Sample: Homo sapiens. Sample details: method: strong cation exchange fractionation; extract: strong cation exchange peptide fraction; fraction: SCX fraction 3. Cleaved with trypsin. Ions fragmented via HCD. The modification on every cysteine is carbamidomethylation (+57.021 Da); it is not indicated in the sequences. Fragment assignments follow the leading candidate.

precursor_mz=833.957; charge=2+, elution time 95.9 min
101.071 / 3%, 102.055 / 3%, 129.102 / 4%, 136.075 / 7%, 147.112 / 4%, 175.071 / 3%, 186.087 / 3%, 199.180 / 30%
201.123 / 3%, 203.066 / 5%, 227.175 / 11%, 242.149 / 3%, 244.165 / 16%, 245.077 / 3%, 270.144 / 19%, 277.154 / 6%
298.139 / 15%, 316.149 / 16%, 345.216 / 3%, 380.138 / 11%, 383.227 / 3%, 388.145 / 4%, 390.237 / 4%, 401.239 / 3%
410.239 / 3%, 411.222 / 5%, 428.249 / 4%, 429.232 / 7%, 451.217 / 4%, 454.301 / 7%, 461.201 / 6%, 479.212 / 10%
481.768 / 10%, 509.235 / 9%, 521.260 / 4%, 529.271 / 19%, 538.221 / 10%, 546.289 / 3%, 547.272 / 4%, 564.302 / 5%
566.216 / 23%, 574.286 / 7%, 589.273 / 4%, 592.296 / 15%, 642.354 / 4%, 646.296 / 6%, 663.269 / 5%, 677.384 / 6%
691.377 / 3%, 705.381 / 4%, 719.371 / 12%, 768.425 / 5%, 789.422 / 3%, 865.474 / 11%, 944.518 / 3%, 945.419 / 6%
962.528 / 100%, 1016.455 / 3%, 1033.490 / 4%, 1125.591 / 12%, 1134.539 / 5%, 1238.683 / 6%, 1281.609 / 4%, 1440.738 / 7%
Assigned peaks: [(147.112, "y_1 +K"), (244.165, "y_2 +P"), (454.301, "y_4 +PI"), (768.425, "y_7 +GQE"), (865.474, "y_8 +P"), (962.528, "y_9 +P"), (481.768, "y_9²⁺"), (1125.591, "y_10 +Y"), (1238.683, "y_11 +L"), (1440.738, "y_13 +N(+0.98)S"), (227.175, "b_2 +LI"), (429.232, "b_4 +N(+0.98)S"), (705.381, "b_6 +LY"), (129.102, "y_1-H2O"), (944.518, "y_9-H2O"), (411.222, "b_4-H2O"), (199.180, "a_2"), (401.239, "a_4"), (677.384, "a_6"), (175.071, "int N(+0.98)S-CO"), (186.087, "int GQ"), (201.123, "int SL"), (203.066, "int N(+0.98)S"), (277.154, "int LY"), (298.139, "int IN(+0.98)S-H2O"), (316.149, "int IN(+0.98)S"), (479.212, "int N(+0.98)SLY"), (509.235, "int PPGQE"), (101.071, "Q immonium"), (102.055, "E immonium"), (136.075, "Y immonium")]
Proposed sequence: LIN(+0.98)SLYPPGQEPIPK
Estimated confidence: 99%
Also possible: none in contention
Modifications: deamidation on N3 | Cleavages seen: 9 of 14 | Organism: Homo sapiens | Neutral mass: 1665.899 Da | Order not shown by the fragments: N3-S4, G9-E11, P12-I13